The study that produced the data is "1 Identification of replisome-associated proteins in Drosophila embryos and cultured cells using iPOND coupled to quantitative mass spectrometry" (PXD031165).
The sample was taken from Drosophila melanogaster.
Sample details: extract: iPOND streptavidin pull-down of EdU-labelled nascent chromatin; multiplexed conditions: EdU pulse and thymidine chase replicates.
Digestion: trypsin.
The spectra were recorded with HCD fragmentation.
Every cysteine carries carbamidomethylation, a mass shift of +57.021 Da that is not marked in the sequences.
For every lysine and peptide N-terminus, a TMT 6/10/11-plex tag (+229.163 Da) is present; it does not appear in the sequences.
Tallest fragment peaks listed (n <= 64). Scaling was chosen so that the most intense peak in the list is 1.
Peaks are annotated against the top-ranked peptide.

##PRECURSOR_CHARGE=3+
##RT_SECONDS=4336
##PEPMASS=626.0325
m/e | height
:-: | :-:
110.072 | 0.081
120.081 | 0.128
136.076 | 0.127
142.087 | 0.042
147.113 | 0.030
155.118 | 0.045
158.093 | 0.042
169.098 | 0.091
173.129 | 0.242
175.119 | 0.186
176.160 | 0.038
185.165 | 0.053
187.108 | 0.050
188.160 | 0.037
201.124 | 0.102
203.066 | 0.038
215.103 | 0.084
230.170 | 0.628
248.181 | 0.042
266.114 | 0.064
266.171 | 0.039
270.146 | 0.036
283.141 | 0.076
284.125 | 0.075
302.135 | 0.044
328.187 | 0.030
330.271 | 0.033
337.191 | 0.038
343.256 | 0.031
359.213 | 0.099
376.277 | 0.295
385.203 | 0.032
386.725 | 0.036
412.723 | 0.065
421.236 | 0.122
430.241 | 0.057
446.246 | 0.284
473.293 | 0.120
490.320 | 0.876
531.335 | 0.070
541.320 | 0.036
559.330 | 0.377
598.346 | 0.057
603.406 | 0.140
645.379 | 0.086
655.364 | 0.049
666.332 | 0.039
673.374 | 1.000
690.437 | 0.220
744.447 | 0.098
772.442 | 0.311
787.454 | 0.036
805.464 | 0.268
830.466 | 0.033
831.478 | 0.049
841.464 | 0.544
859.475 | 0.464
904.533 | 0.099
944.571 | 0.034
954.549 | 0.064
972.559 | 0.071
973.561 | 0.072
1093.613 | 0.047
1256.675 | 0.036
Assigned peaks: 376.277 y1 | 490.320 y2 | 603.406 y3 | 690.437 y4 | 805.464 y5 | 904.533 y6 | 359.213 b1 | 446.246 b2 | 559.330 b3 | 673.374 b4 | 772.442 b5 | 859.475 b6 | 972.559 b7 | 473.293 y2-NH3 | 787.454 y5-H2O | 541.320 b3-H2O | 655.364 b4-H2O | 841.464 b6-H2O | 954.549 b7-H2O | 531.335 a3 | 645.379 a4 | 744.447 a5 | 831.478 a6 | 169.098 internal VS-H2O | 173.129 internal SL-CO | 187.108 internal VS | 201.124 internal SL | 203.066 internal DS | 215.103 internal VD | 284.125 internal VDS-H2O | 302.135 internal VDS | 328.187 internal IVD | 230.170 intact tag | 973.561 b7 isotope
Shortlist:
1. ESLNVSIVDSINK - 99%
Mods: only the fixed ones; Molecular formula: C76[13C]8H144N18[15N]2O27; Error: +2.0 ppm; Bond coverage: 12 of 12; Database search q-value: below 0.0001